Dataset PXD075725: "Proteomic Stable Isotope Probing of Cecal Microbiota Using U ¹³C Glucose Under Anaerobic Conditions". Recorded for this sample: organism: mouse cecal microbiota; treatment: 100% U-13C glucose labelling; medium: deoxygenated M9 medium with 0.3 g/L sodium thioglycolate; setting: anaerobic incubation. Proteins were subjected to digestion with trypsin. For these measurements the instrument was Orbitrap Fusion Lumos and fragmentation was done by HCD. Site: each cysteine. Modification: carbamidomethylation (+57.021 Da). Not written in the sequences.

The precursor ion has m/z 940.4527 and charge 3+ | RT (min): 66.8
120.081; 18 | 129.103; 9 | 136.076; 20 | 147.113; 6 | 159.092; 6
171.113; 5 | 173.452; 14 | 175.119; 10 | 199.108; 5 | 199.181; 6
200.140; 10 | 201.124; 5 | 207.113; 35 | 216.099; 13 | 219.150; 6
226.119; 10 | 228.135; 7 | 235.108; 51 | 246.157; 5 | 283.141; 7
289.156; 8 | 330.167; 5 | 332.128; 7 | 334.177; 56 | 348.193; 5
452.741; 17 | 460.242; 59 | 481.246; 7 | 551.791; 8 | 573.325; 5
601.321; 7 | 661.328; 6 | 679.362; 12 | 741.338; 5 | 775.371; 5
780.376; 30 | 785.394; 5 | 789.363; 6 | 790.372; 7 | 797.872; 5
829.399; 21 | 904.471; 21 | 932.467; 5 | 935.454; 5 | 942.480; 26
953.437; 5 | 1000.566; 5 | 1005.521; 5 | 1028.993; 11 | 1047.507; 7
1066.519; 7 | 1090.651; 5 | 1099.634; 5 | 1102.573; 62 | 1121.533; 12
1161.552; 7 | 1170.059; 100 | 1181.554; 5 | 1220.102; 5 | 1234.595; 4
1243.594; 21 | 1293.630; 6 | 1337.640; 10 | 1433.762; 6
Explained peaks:
y1	175.119
y2	246.157
y6	661.328
y7	790.372
y8	953.437
y9	1066.519
y10	1181.554
y19^2	1028.993
y21^2	1121.533
y22^2	1170.059
y23^2	1243.594
y23^3	829.399
b2	235.108
b3	334.177
b4	481.246
y22-17^2	1161.552
y23-18^2	1234.595
a2	207.113
int. TN	216.099
int. PGQ	283.141
immonium F	120.081
immonium Y	136.076
Proposed sequence: AYVFPGQGAQFVGMGKDLYETNAEAR
Posterior probability: 0.90
Calculated mass: 2818.3385 Da | Mass error: -0.8 ppm | Cleavages seen: 12 of 25 | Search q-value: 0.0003 | Observed mass: 2818.336 Da